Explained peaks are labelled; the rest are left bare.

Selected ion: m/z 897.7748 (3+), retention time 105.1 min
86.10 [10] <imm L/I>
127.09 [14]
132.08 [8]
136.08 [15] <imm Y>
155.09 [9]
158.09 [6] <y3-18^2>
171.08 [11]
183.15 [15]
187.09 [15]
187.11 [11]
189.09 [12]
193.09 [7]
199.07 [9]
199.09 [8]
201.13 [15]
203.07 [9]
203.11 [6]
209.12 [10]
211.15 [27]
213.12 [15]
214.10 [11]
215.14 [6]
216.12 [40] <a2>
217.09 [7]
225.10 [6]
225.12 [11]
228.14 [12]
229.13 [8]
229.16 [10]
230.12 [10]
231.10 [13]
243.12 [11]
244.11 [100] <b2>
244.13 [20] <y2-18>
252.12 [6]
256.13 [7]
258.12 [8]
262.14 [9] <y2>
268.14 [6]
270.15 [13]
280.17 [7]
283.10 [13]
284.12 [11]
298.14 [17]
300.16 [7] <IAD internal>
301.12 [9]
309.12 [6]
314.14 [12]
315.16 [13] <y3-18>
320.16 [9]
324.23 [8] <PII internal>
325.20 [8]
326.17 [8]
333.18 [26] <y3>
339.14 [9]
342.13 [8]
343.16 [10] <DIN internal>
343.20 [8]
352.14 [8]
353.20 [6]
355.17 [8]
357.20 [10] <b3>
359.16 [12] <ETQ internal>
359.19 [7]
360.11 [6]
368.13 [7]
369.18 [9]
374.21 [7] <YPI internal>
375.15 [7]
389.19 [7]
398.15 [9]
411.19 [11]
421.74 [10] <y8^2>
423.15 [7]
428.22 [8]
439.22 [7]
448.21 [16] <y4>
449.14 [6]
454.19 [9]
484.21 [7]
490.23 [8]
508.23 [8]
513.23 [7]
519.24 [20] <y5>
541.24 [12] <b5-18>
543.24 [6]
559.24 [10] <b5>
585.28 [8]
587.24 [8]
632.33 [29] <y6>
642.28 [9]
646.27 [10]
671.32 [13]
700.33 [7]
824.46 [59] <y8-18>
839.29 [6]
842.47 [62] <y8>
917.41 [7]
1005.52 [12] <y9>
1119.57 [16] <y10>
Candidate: GWISDINETQNTNVNYPIIADADK [probable]
Modified residues: none
Chemical formula: C117H179N31O42
Calculated mass: 2690.2824 Da
Error: +7.5 ppm
Matched intensity: 44%
Backbone bonds with an ion: 11 of 23
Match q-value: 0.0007
Measured neutral mass: 2690.303 Da
Order taken from the database: G1-W2, S4-D5, I6-V14, P17-I18, D23-K24

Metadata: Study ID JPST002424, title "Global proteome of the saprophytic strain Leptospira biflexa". The sample: organism: Leptospira biflexa; strain: serovar Patoc strain Patoc 1 (Paris); fraction: gel section 11. The proteins had been digested by trypsin. Measured on Q Exactive.